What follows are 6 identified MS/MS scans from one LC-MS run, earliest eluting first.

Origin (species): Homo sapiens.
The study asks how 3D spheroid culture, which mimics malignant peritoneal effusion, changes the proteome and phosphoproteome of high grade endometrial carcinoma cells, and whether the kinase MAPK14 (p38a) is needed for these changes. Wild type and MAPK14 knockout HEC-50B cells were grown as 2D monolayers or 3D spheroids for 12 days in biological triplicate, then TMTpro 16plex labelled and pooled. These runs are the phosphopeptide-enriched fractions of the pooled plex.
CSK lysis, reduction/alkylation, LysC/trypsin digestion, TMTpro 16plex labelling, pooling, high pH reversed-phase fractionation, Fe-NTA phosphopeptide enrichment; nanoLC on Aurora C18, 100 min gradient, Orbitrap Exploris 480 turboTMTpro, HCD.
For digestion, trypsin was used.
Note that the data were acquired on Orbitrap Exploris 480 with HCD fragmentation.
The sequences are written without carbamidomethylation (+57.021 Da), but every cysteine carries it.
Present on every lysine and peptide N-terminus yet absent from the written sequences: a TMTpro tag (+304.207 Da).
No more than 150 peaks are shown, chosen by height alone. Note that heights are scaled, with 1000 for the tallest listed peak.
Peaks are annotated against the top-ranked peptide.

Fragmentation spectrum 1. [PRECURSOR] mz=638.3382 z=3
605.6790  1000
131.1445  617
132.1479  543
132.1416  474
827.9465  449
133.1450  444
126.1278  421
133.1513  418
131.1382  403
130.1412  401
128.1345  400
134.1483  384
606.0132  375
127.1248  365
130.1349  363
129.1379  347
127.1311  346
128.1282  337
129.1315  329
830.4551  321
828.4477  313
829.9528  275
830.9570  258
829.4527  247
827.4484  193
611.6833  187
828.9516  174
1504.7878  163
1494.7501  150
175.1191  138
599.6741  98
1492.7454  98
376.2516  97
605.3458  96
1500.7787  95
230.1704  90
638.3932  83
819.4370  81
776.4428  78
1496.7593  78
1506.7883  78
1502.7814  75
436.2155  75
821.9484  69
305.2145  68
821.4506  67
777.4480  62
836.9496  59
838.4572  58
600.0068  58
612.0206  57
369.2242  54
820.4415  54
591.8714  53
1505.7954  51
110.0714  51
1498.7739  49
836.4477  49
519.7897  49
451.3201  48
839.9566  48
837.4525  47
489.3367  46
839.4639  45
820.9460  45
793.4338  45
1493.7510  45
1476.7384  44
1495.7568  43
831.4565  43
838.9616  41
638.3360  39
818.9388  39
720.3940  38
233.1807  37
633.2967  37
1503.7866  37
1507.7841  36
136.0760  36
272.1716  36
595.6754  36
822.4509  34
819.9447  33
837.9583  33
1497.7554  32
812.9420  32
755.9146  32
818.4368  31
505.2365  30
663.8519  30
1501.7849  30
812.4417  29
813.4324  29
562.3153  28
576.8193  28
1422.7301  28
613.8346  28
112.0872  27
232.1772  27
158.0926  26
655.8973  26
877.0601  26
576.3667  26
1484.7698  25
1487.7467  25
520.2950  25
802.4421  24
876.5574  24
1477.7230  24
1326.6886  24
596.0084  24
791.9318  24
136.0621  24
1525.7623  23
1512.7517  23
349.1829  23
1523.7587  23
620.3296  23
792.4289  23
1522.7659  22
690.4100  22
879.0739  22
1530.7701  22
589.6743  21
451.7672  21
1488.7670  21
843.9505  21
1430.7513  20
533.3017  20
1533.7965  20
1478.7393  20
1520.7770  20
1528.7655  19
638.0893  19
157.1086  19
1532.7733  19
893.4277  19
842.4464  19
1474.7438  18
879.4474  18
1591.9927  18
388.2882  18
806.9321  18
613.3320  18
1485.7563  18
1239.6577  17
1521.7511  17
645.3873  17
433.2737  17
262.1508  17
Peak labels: 175.1191 -> y1, 262.1508 -> y2, 349.1829 -> y3, 436.2155 -> y4, 376.2516 -> b1, 489.3367 -> b2, 576.3667 -> b3, 591.8714 -> b6^2+, 655.8973 -> b7^2+, 157.1086 -> y1-18, 158.0926 -> y1-17, 505.2365 -> y5-98, 633.2967 -> y6-98, 533.3017 -> y7-98^2+, 576.8193 -> y8-98^2+, 1239.6577 -> y9-98, 620.3296 -> y9-98^2+, 1326.6886 -> y10-98, 663.8519 -> y10-98^2+, 720.3940 -> y11-98^2+, 645.3873 -> b4-18, 690.4100 -> b8-98^2+, 605.6790 -> precursor-98^3+, 638.3360 -> precursor^3+, 112.0872 -> imm R-17, 305.2145 -> cleaved tag, 126.1278 -> reporter ion, 127.1248 -> reporter ion, 127.1311 -> reporter ion, 128.1282 -> reporter ion, 128.1345 -> reporter ion, 129.1315 -> reporter ion, 129.1379 -> reporter ion, 130.1349 -> reporter ion, 130.1412 -> reporter ion, 131.1382 -> reporter ion, 131.1445 -> reporter ion, 132.1416 -> reporter ion, 132.1479 -> reporter ion, 133.1450 -> reporter ion, 133.1513 -> reporter ion, 134.1483 -> reporter ion, 606.0132 -> precursor-98^3+ isotope
Match: ALSSSKQS(+79.97)SSSR (confidence 99%)
Bonds covered: 9 of 11 | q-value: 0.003 | From protein: Activated RNA polymerase II transcriptional coactivator p15 (SUB1, P53999)

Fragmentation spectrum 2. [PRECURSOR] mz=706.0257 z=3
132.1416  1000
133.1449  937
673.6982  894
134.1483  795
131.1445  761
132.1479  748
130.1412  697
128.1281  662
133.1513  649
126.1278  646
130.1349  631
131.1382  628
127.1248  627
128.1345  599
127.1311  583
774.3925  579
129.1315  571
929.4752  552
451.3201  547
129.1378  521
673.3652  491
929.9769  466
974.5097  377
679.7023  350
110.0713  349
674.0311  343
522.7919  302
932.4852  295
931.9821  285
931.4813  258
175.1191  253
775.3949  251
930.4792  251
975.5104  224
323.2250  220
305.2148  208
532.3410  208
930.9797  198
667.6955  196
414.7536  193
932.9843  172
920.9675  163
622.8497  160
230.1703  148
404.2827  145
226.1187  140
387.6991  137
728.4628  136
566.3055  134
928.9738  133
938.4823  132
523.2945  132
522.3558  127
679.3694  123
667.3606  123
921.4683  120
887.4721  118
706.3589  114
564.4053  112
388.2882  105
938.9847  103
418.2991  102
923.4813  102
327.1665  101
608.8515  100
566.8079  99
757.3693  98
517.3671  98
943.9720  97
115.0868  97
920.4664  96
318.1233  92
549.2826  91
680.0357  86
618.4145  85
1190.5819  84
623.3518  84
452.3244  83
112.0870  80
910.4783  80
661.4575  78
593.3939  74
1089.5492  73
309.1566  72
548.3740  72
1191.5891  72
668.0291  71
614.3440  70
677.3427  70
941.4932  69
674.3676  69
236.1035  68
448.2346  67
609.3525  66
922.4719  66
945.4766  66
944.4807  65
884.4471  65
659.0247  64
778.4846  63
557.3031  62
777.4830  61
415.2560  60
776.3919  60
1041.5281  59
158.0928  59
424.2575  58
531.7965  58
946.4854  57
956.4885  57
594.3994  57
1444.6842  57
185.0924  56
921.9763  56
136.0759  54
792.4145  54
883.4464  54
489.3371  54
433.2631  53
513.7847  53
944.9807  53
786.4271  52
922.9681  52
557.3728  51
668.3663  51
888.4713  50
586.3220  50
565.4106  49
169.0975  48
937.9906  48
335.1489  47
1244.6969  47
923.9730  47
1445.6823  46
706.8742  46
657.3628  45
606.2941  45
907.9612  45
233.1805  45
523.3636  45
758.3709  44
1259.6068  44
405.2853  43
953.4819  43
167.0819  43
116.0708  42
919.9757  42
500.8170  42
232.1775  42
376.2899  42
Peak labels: 175.1191 -> y1, 335.1489 -> y2, 448.2346 -> y3, 549.2826 -> y4, 677.3427 -> y5, 774.3925 -> y6, 387.6991 -> y6^2+, 887.4721 -> y7, 974.5097 -> y8, 1089.5492 -> y9, 1190.5819 -> y10, 418.2991 -> b1, 158.0928 -> y1-17, 318.1233 -> y2-17, 757.3693 -> y6-17, 956.4885 -> y8-18, 1259.6068 -> y11-98, 1444.6842 -> y13-98, 557.3728 -> b2-17, 414.7536 -> b5-98^2+, 522.7919 -> b7-98^2+, 566.3055 -> b8-98^2+, 606.2941 -> b8-18^2+, 1244.6969 -> b9-98, 622.8497 -> b9-98^2+, 673.3652 -> precursor-98^3+, 309.1566 -> int(PQT-18), 327.1665 -> int(PQT), 112.0870 -> imm R-17, 305.2148 -> cleaved tag, 126.1278 -> reporter ion, 127.1248 -> reporter ion, 127.1311 -> reporter ion, 128.1281 -> reporter ion, 128.1345 -> reporter ion, 129.1315 -> reporter ion, 129.1378 -> reporter ion, 130.1349 -> reporter ion, 130.1412 -> reporter ion, 131.1382 -> reporter ion, 131.1445 -> reporter ion, 132.1416 -> reporter ion, 132.1479 -> reporter ion, 133.1449 -> reporter ion, 133.1513 -> reporter ion, 134.1483 -> reporter ion, 415.2560 -> b5-98^2+ isotope, 523.2945 -> b7-98^2+ isotope, 566.8079 -> b8-98^2+ isotope, 623.3518 -> b9-98^2+ isotope, 673.6982 -> precursor-98^3+ isotope, 674.0311 -> precursor-98^3+ 2nd isotope, 674.3676 -> precursor-98^3+ 3rd isotope, 758.3709 -> y6-17 isotope, 775.3949 -> y6 isotope, 776.3919 -> y6 2nd isotope, 888.4713 -> y7 isotope, 975.5104 -> y8 isotope, 1191.5891 -> y10 isotope, 1445.6823 -> y13-98 isotope
Match: LRGQS(+79.97)TDSLPQTICR (confidence 99%)
Bonds covered: 11 of 14 | From protein: FERM domain-containing protein 6 (FRMD6, Q96NE9)

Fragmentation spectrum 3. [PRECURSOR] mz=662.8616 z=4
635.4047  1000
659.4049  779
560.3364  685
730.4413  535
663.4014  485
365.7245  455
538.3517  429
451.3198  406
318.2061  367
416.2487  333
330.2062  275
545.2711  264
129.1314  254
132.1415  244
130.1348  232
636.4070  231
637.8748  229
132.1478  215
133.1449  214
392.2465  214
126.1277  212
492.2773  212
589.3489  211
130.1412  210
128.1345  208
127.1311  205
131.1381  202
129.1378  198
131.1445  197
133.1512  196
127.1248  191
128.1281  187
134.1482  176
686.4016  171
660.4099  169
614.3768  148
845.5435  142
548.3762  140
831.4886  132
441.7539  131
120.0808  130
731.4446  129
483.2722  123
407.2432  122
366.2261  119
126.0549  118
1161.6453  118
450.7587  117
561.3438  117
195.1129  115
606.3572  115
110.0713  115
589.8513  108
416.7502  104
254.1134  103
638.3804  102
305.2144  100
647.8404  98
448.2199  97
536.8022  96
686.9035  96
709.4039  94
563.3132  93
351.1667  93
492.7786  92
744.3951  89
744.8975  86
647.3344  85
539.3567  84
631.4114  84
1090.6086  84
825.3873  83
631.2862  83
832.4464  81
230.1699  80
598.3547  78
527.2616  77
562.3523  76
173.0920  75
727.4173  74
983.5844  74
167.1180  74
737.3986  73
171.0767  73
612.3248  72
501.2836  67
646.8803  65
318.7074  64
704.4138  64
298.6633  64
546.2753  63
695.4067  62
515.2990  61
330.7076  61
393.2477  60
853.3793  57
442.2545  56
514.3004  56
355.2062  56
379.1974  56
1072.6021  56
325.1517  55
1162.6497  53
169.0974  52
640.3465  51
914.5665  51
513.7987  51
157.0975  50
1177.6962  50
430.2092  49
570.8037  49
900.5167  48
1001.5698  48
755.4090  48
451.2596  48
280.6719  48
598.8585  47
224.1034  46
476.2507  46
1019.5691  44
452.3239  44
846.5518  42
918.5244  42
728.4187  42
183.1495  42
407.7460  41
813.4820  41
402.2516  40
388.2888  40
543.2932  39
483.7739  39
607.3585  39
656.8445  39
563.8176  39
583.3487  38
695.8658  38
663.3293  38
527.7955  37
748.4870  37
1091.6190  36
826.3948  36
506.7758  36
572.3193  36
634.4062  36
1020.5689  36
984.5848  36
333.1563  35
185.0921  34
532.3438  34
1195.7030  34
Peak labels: 451.3198 -> y1, 538.3517 -> y2, 635.4047 -> y3, 318.2061 -> y3^2+, 748.4870 -> y4, 845.5435 -> y5, 506.7758 -> y6^2+, 695.8658 -> y10^2+, 744.3951 -> y11^2+, 392.2465 -> b1, 560.3364 -> b3, 659.4049 -> b4, 730.4413 -> b5, 831.4886 -> b6, 918.5244 -> b7, 1019.5691 -> b8, 1090.6086 -> b9, 1161.6453 -> b10, 914.5665 -> y6-98, 1195.7030 -> y9-98, 598.3547 -> y9-98^2+, 646.8803 -> y10-98^2+, 695.4067 -> y11-98^2+, 813.4820 -> b6-18, 900.5167 -> b7-18, 1072.6021 -> b9-18, 532.3438 -> a3, 631.4114 -> a4, 157.0975 -> int(PS-28), 167.1180 -> int(PP-28), 169.0974 -> int(PA), 173.0920 -> int(AT), 185.0921 -> int(PS), 195.1129 -> int(PP), 379.1974 -> int(PPPS), 476.2507 -> int(PPPPS), 305.2144 -> cleaved tag, 126.1277 -> reporter ion, 127.1248 -> reporter ion, 127.1311 -> reporter ion, 128.1281 -> reporter ion, 128.1345 -> reporter ion, 129.1314 -> reporter ion, 129.1378 -> reporter ion, 130.1348 -> reporter ion, 130.1412 -> reporter ion, 131.1381 -> reporter ion, 131.1445 -> reporter ion, 132.1415 -> reporter ion, 132.1478 -> reporter ion, 133.1449 -> reporter ion, 133.1512 -> reporter ion, 134.1482 -> reporter ion, 318.7074 -> y3^2+ isotope, 393.2477 -> b1 isotope, 452.3239 -> y1 isotope, 539.3567 -> y2 isotope, 561.3438 -> b3 isotope, 562.3523 -> b3 2nd isotope, 598.8585 -> y9-98^2+ isotope, 636.4070 -> y3 isotope, 660.4099 -> b4 isotope, 731.4446 -> b5 isotope, 744.8975 -> y11^2+ isotope, 846.5518 -> y5 isotope, 1020.5689 -> b8 isotope, 1091.6190 -> b9 isotope, 1162.6497 -> b10 isotope
Match: SPAVATSTAAPPPPSS(+79.97)PLPSK (confidence 95%) or SPAVATSTAAPPPPS(+79.97)SPLPSK (confidence 5%)
Bonds covered: 16 of 20 | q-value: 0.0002 | From protein: Ubiquitin-associated protein 2-like (UBAP2L, Q14157)

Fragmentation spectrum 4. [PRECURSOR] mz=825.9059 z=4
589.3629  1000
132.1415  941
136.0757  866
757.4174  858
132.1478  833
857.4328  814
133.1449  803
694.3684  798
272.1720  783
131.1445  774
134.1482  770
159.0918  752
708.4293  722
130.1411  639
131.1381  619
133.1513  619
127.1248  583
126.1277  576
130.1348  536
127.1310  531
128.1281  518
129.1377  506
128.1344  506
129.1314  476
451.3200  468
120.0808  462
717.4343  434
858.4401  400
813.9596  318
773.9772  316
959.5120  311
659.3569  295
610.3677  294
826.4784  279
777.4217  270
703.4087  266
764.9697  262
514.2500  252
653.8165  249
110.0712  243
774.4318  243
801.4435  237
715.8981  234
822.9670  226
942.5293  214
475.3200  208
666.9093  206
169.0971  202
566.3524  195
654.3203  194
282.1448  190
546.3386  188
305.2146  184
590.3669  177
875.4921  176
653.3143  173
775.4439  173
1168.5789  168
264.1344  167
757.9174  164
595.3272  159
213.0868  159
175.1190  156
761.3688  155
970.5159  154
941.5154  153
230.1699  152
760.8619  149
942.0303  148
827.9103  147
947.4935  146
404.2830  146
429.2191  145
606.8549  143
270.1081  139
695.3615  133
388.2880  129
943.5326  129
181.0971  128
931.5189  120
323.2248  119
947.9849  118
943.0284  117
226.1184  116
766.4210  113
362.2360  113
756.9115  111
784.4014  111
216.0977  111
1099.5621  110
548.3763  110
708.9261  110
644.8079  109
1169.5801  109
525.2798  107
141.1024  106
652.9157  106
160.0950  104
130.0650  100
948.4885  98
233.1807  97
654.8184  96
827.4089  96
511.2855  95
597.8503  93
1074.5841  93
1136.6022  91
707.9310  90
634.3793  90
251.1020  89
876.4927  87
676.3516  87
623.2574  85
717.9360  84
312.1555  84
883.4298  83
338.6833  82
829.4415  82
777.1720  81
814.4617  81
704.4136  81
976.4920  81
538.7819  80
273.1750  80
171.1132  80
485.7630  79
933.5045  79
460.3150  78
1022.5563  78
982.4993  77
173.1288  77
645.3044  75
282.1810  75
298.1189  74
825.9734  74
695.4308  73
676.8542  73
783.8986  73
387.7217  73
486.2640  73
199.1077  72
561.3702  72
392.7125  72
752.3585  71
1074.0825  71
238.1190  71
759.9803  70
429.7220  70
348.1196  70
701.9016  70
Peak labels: 451.3200 -> y1, 566.3524 -> y2, 703.4087 -> y3, 774.4318 -> y4, 387.7217 -> y4^2+, 875.4921 -> y5, 1022.5563 -> y6, 1136.6022 -> y7, 676.3516 -> y9^2+, 783.8986 -> y11^2+, 694.3684 -> b4, 857.4328 -> b5, 970.5159 -> b6, 1099.5621 -> b7, 757.4174 -> y4-17, 1168.5789 -> b8-18, 829.4415 -> a5, 110.0712 -> imm H, 120.0808 -> imm F, 136.0757 -> imm Y, 159.0918 -> imm W, 305.2146 -> cleaved tag, 126.1277 -> reporter ion, 127.1248 -> reporter ion, 127.1310 -> reporter ion, 128.1281 -> reporter ion, 128.1344 -> reporter ion, 129.1314 -> reporter ion, 129.1377 -> reporter ion, 130.1348 -> reporter ion, 130.1411 -> reporter ion, 131.1381 -> reporter ion, 131.1445 -> reporter ion, 132.1415 -> reporter ion, 132.1478 -> reporter ion, 133.1449 -> reporter ion, 133.1513 -> reporter ion, 134.1482 -> reporter ion, 160.0950 -> imm W isotope, 676.8542 -> y9^2+ isotope, 704.4136 -> y3 isotope, 784.4014 -> y11^2+ isotope, 858.4401 -> b5 isotope, 876.4927 -> y5 isotope, 1169.5801 -> b8-18 isotope
Match: SSSQYIESFWQSSQSQNFTAHDK (confidence 99%)
Bonds covered: 13 of 22 | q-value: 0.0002 | From protein: Torsin-1A-interacting protein 1 (TOR1AIP1, Q5JTV8)

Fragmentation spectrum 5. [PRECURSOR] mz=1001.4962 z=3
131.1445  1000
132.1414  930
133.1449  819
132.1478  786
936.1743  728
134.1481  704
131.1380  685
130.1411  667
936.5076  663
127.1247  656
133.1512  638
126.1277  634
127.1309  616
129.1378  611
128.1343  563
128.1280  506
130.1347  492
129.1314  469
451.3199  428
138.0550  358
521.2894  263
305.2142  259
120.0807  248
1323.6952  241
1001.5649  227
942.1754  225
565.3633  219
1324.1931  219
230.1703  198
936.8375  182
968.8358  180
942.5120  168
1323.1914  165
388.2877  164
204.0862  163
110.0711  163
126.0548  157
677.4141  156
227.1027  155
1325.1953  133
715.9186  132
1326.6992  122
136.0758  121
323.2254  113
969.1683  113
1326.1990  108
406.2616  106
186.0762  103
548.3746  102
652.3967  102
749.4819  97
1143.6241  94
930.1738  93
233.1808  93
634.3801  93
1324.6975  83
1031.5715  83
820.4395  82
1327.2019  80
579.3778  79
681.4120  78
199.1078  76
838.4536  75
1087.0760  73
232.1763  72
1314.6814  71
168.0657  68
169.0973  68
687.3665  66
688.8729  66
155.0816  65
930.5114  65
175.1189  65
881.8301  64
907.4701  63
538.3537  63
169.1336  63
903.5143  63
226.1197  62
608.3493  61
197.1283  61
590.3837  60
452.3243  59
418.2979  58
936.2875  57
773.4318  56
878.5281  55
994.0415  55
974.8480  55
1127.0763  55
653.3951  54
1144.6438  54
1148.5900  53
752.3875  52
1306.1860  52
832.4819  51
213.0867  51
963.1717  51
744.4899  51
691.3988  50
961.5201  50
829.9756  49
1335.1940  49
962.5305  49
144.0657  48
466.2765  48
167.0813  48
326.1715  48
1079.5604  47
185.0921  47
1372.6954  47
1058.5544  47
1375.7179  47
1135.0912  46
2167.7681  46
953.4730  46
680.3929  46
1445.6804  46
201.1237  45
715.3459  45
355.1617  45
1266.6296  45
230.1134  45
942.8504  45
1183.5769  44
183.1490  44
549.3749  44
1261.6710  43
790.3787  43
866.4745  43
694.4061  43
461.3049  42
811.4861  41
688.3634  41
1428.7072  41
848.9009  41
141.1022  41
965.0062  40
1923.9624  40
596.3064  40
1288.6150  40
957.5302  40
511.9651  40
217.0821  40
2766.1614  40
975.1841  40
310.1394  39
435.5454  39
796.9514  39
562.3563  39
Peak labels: 451.3199 -> y1, 579.3778 -> y2, 749.4819 -> y4, 878.5281 -> y5, 681.4120 -> y9^2+, 406.2616 -> b1, 521.2894 -> b2, 634.3801 -> b3, 691.3988 -> b4, 820.4395 -> b5, 907.4701 -> b6, 1079.5604 -> b8, 562.3563 -> y2-17, 715.9186 -> y10-98^2+, 773.4318 -> y11-98^2+, 829.9756 -> y12-98^2+, 953.4730 -> y13-18^2+, 1148.5900 -> b9-98, 1261.6710 -> b10-98, 968.8358 -> precursor-98^3+, 305.2142 -> cleaved tag, 126.1277 -> reporter ion, 127.1247 -> reporter ion, 127.1309 -> reporter ion, 128.1280 -> reporter ion, 128.1343 -> reporter ion, 129.1314 -> reporter ion, 129.1378 -> reporter ion, 130.1347 -> reporter ion, 130.1411 -> reporter ion, 131.1380 -> reporter ion, 131.1445 -> reporter ion, 132.1414 -> reporter ion, 132.1478 -> reporter ion, 133.1449 -> reporter ion, 133.1512 -> reporter ion, 134.1481 -> reporter ion, 452.3243 -> y1 isotope, 969.1683 -> precursor-98^3+ isotope
Match: TDLGESTAS(+79.97)LDS(+79.97)IVRDEGIQK (confidence 85%) or TDLGEST(+79.97)ASLDS(+79.97)IVRDEGIQK (confidence 10%)
Bonds covered: 12 of 20 | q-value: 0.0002 | From protein: Cadherin EGF LAG seven-pass G-type receptor 1 (CELSR1, Q9NYQ6)

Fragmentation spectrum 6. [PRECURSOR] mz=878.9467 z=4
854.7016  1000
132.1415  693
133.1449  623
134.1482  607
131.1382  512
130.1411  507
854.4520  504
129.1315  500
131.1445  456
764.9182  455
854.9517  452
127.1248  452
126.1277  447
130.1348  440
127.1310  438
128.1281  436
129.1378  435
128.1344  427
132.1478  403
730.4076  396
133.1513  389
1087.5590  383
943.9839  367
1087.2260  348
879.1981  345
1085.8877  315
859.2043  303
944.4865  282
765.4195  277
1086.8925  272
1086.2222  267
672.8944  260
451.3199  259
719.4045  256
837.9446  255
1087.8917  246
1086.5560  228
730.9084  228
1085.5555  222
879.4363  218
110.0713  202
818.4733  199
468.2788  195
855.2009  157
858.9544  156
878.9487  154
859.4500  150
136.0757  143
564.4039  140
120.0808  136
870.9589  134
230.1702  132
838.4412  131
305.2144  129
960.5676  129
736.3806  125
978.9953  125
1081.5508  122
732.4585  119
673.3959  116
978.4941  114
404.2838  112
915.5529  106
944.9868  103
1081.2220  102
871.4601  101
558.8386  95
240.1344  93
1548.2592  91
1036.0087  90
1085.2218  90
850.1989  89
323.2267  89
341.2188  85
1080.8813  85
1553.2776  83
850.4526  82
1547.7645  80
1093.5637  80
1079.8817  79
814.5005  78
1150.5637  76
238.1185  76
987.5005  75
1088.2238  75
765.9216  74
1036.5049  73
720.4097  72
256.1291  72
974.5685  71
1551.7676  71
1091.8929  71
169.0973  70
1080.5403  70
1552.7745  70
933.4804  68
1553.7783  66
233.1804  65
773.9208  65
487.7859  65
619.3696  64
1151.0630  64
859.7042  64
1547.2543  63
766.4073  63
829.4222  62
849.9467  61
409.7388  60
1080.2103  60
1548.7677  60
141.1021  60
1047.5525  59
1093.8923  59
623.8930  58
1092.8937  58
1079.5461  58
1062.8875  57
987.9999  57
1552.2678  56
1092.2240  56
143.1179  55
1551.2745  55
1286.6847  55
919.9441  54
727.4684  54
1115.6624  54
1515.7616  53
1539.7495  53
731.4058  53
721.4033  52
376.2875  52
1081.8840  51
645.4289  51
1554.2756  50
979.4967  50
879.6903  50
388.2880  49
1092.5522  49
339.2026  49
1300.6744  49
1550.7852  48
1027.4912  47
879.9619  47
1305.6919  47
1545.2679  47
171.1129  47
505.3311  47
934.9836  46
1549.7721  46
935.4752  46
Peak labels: 451.3199 -> y1, 564.4039 -> y2, 727.4684 -> y3, 814.5005 -> y4, 915.5529 -> y5, 1115.6624 -> y7, 773.9208 -> y10^2+, 837.9446 -> y11^2+, 943.9839 -> y13^2+, 1027.4912 -> y14^2+, 404.2838 -> b1, 505.3311 -> b2, 619.3696 -> b4, 732.4585 -> b5, 960.5676 -> b7, 558.8386 -> b8^2+, 672.8944 -> b10^2+, 730.4076 -> b11^2+, 919.9441 -> b14^2+, 978.4941 -> y14-98^2+, 1036.0087 -> y15-98^2+, 721.4033 -> b11-18^2+, 764.9182 -> b12-98^2+, 870.9589 -> b14-98^2+, 934.9836 -> b15-98^2+, 1150.5637 -> b18-98^2+, 376.2875 -> a1, 854.4520 -> precursor-98^4+, 878.9487 -> precursor^4+, 143.1179 -> int(GL-28), 171.1129 -> int(GL), 341.2188 -> int(GGLL), 136.0757 -> imm Y, 305.2144 -> cleaved tag, 126.1277 -> reporter ion, 127.1248 -> reporter ion, 127.1310 -> reporter ion, 128.1281 -> reporter ion, 128.1344 -> reporter ion, 129.1315 -> reporter ion, 129.1378 -> reporter ion, 130.1348 -> reporter ion, 130.1411 -> reporter ion, 131.1382 -> reporter ion, 131.1445 -> reporter ion, 132.1415 -> reporter ion, 132.1478 -> reporter ion, 133.1449 -> reporter ion, 133.1513 -> reporter ion, 134.1482 -> reporter ion, 673.3959 -> b10^2+ isotope, 730.9084 -> b11^2+ isotope, 731.4058 -> b11^2+ 2nd isotope, 765.4195 -> b12-98^2+ isotope, 765.9216 -> b12-98^2+ 2nd isotope, 838.4412 -> y11^2+ isotope, 854.7016 -> precursor-98^4+ isotope, 854.9517 -> precursor-98^4+ 2nd isotope, 855.2009 -> precursor-98^4+ 3rd isotope, 871.4601 -> b14-98^2+ isotope, 879.1981 -> precursor^4+ isotope, 944.4865 -> y13^2+ isotope, 944.9868 -> y13^2+ 2nd isotope, 978.9953 -> y14-98^2+ isotope, 979.4967 -> y14-98^2+ 2nd isotope, 1036.5049 -> y15-98^2+ isotope, 1151.0630 -> b18-98^2+ isotope
Match: VTGGLLDRLDDS(+79.97)PDQCRDSITSYLK (confidence 99%)
Bonds covered: 17 of 24 | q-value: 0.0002 | From protein: Ankyrin-3 (ANK3, Q12955)